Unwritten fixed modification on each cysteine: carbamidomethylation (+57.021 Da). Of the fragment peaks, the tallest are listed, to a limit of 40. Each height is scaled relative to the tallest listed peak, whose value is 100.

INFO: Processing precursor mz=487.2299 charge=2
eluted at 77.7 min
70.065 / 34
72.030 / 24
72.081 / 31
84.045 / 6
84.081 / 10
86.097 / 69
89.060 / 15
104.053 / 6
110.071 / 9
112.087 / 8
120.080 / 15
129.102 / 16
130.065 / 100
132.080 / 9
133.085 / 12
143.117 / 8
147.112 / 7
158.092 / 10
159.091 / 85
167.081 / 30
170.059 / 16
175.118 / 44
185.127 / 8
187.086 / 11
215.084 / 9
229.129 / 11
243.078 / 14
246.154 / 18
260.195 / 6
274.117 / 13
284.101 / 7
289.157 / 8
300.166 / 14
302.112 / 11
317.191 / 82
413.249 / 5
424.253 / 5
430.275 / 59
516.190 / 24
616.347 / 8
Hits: {"[Gln->pyro-Glu]-QMDWIAAR": "confident"}
Modifications: cyclisation to pyroglutamate on the N-terminus
Molecular formula: C43H64N12O12S
Calculated monoisotopic mass: 972.4487 Da
Precursor mass error: -3.6 ppm
Backbone bonds with an ion: 6 of 7
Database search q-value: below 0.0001
Species: Nitrospira moscoviensis
Ions assigned: 84.05: a_1 | 86.10: L/I immonium | 104.05: M immonium | 112.09: R-NH3 immonium | 158.09: y_1-NH3 | 159.09: W immonium | 175.12: y_1 | 185.13: int. IA | 215.08: a_2 | 229.13: y_2-NH3 | 243.08: b_2 | 246.15: y_2 | 274.12: int. DW-CO | 300.17: y_3-NH3 | 302.11: int. DW | 317.19: y_3 | 413.25: y_4-NH3 | 430.28: y_4 | 616.35: y_5

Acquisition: The sample was sourced from Nitrospira moscoviensis. Sample conditions: run type: fraction series; strain: M-1; genome: NZ_CP011801.1; material: cells; medium: NOB mineral salts medium with nitrite; setting: membrane bioreactor, steady state; extract: soluble protein fraction, high pH reversed-phase fractionated; fraction: high pH fraction 6. Protease: trypsin. Measured on Q Exactive.